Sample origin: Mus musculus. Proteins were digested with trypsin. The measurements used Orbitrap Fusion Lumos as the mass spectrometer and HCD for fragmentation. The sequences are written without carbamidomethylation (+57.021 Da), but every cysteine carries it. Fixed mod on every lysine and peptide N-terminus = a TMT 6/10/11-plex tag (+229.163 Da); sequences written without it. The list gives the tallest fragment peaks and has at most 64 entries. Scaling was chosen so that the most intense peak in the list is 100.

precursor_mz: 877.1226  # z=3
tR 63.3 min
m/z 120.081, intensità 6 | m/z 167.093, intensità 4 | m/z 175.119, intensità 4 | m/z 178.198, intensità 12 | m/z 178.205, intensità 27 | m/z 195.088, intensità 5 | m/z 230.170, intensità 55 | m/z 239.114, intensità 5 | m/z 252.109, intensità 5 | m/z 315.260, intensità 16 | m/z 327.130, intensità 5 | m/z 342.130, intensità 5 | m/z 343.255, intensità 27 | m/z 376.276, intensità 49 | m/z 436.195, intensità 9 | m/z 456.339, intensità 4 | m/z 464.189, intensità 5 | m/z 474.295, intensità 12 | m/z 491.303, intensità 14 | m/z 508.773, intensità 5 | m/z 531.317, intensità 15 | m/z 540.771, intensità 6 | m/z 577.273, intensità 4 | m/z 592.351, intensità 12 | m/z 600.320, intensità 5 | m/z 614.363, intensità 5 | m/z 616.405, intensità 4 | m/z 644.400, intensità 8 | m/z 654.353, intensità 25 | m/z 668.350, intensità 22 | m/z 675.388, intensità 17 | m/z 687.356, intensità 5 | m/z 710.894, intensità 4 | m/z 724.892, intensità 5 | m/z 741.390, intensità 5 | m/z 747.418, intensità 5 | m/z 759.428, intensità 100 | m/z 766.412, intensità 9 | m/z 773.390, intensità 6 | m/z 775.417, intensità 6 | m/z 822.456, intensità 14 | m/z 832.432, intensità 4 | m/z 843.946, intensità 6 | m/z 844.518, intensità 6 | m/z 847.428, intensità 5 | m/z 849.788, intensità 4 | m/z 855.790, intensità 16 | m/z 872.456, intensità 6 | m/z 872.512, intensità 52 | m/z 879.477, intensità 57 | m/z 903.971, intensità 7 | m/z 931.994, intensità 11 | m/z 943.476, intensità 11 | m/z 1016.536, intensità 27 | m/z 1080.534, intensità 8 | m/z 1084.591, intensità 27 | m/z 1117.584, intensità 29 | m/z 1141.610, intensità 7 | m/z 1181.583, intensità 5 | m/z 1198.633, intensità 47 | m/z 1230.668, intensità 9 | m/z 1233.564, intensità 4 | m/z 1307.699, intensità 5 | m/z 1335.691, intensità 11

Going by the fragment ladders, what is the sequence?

The precursor ion at m/z 877.1226 carries charge 3+, so its neutral mass is 2628.346 Da.

y-ion series, C-terminus onward, starting at 19.018 (water plus a proton):
y1 376.276: +357.258 = K(+229.16)
y2 491.303: +115.027 = D
y3 592.351: +101.048 = T
y? 943.476: +351.125 = an open gap
y? 1080.534: +137.058 = H
y? 1181.583: +101.049 = T
Last y -> MH+ (whole peptide): 1447.77 = an open gap

b series read N-terminus first; origin at a proton (1.007):
b1 343.255: +342.248 = L/I with the terminal +229.16
b2 474.295: +131.040 = M
b3 531.317: +57.022 = G
b4 644.400: +113.083 = L/I
b5 759.428: +115.028 = D
b6 872.512: +113.084 = L/I
b8 1084.591: +212.079 = a gap (could be D + P, in either order)
b9 1141.610: +57.019 = G
b10 1198.633: +57.023 = G
b11 1335.691: +137.058 = H

Joining the ladders at b 1335.691 and y 1181.583: 113.09 = L/I

Sequence with mass gaps: LMGLDL[212.079]GGHLTH[351.125]TDK. Each L may be isoleucine.

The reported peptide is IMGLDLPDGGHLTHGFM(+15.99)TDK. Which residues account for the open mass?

212.079 Da is PD, whose residues add up to 212.080.
351.125 Da is GFM(+15.99), whose residues add up to 351.125.
The peptide's calculated mass is 2628.345 Da.

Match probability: 99%
Peak annotations: 759.428 b_5 | 879.477 y_6-CH4SO | 230.170 whole tag | 872.512 b_6 | 376.276 y_1 | 1198.633 b_10 | 1117.584 y_8-CH4SO | 1084.591 b_8 | 1016.536 y_7-CH4SO | 343.255 b_1 | 668.350 b_11++ | 675.388 y_4-CH4SO | 855.790 precursor-CH4SO+++ | 315.260 a_1 | 531.317 b_3 | 822.456 y_5-CH4SO | 491.303 y_2 | 592.351 y_3 | 474.295 b_2 | 943.476 y_6 | 1335.691 b_11 | 766.412 b_13-H2O++ | 1230.668 y_9-CH4SO | 644.400 b_4 | 1080.534 y_7 | 1141.610 b_9 | 775.417 b_13++ | 843.946 b_14++ | 773.390 y_12++ | 844.518 a_6 | 540.771 y_7++ | 872.456 b_15++ | 120.081 immonium F | 1307.699 a_11 | 724.892 b_12++ | 741.390 y_12-CH4SO++ | 195.088 int(GH) | 327.130 int(PDGG) | 508.773 y_7-CH4SO++ | 464.189 int(PDGGH) | 1181.583 y_8 | 252.109 int(GGH) | 239.114 int(TH) | 616.405 a_4 | 577.273 int(PDGGHL) | 167.093 int(GH-CO)